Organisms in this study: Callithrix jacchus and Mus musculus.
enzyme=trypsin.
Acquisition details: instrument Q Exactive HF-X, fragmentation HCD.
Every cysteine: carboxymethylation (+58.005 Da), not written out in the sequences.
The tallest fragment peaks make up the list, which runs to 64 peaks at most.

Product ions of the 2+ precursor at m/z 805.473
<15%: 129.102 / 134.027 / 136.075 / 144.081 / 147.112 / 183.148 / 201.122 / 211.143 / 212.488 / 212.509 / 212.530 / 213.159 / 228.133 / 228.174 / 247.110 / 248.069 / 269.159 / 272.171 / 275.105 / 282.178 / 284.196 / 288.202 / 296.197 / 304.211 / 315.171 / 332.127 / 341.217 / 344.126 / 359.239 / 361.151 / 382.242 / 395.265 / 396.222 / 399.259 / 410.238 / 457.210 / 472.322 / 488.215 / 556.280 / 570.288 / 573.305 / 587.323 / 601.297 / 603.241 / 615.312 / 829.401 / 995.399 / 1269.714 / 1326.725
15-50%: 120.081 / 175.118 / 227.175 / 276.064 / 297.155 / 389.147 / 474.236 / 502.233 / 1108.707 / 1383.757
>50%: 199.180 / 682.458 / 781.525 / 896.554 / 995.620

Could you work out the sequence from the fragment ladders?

The neutral mass is 1608.931 Da for the 2+ precursor at m/z 805.473.

y-ion series, C-terminus onward, starting at 19.018 (water plus a proton):
y1 175.118: +156.100 = R
y2 288.202: +113.084 = L/I
y3 359.239: +71.037 = A
y4 472.322: +113.083 = L/I
y6 682.458: +210.136 = a gap (could be L/I + P, in either order)
y7 781.525: +99.067 = V
y8 896.554: +115.029 = D
y9 995.620: +99.066 = V
y10 1108.707: +113.087 = L/I
y11 1269.714: +161.007 = C(+58.01)
y12 1326.725: +57.011 = G
y13 1383.757: +57.032 = G
Remaining mass between the last y ion and MH+: 226.18 = a mass that would fit L/I + L/I

Here is the b series, read from the N-terminus and starting from a proton (1.007):
b2 227.175: +226.168 = a mass that would fit L/I + L/I
b3 284.196: +57.021 = G
b4 341.217: +57.021 = G
b5 502.233: +161.016 = C(+58.01)
b6 615.312: +113.079 = L/I
b8 829.401: +214.089 = a gap (could be D + V, in either order)

Together the steps give {226.168}GGCLVDV{210.136}LALR, with each open stretch written as its mass. Mass does not tell L from I, so L stands for either.

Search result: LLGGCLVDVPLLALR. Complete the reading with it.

226.168 Da is LL, whose residues add up to 226.168.
210.136 Da is PL, whose residues add up to 210.137.
Whole peptide: calculated 1608.927 Da, measured 1608.931.

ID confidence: almost certain
Explained peaks:
175.118  y1
288.202  y2
359.239  y3
472.322  y4
682.458  y6
781.525  y7
896.554  y8
995.620  y9
1108.707  y10
1269.714  y11
1326.725  y12
1383.757  y13
227.175  b2
284.196  b3
341.217  b4
502.233  b5
615.312  b6
829.401  b8
199.180  a2
474.236  a5
587.323  a6
183.148  internal-PL-CO
211.143  internal-PL
213.159  internal-LV
228.133  internal-LGG
247.110  internal-CL-CO
275.105  internal-CL
276.064  internal-GGC
332.127  internal-GCL
389.147  internal-LGGC
395.265  internal-PLLA